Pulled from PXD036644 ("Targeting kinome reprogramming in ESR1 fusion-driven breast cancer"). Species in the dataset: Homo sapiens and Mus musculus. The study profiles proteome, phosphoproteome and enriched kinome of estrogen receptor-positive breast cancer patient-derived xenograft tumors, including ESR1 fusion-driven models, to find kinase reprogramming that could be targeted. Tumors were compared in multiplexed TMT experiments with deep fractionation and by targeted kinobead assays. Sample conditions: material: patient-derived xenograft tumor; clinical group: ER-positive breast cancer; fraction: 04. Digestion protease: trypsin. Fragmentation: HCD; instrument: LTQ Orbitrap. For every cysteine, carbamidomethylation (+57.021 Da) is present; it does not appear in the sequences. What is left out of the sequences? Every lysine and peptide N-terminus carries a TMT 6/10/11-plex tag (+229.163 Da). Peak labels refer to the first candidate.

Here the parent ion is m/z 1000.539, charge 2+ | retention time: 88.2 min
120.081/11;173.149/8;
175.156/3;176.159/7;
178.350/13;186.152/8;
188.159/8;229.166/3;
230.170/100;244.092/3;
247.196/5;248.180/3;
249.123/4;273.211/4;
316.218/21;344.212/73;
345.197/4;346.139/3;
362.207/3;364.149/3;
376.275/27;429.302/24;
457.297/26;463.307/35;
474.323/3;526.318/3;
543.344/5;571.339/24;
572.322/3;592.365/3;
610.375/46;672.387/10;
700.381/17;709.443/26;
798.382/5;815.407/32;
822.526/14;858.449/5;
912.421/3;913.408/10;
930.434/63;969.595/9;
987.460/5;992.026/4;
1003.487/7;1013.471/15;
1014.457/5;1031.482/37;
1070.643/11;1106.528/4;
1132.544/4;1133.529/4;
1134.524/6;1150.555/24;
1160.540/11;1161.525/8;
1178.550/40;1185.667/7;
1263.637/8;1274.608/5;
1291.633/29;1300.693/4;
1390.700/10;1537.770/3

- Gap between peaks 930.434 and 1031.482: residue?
  The separation is 101.048, consistent with threonine (T) at residue mass 101.048.

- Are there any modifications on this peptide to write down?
  Nope.

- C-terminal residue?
  K, lysine.

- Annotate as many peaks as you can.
  120.08: imm F
230.17: tag ion
244.09: int NE
249.12: int TF
316.22: a1
344.21: b1
346.14: int DTF-H2O
362.21: int TFL
364.15: int DTF
376.28: y1
429.30: a2
457.30: b2
463.31: y2
543.34: a3
571.34: b3
592.37: y3-H2O
610.38: y3
672.39: a4
700.38: b4
709.44: y4
798.38: b5-NH3
815.41: b5
822.53: y5
912.42: b6-H2O
913.41: b6-NH3
930.43: b6
969.60: y6
992.03: p-NH3 2+
1003.49: a7
1013.47: b7-H2O
1014.46: b7-NH3
1031.48: b7
1070.64: y7
1150.56: a8
1160.54: b8-H2O
1161.53: b8-NH3
1178.55: b8
1185.67: y8
1263.64: a9
1274.61: b9-NH3
1291.63: b9
1300.69: y9
1390.70: b10
1537.77: b11

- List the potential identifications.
  NLNEDDTFLVFSK
ID confidence: very high, 99%

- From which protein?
  Neurolysin, mitochondrial (NLN, Q9BYT8, Homo sapiens), residues 205 to 217.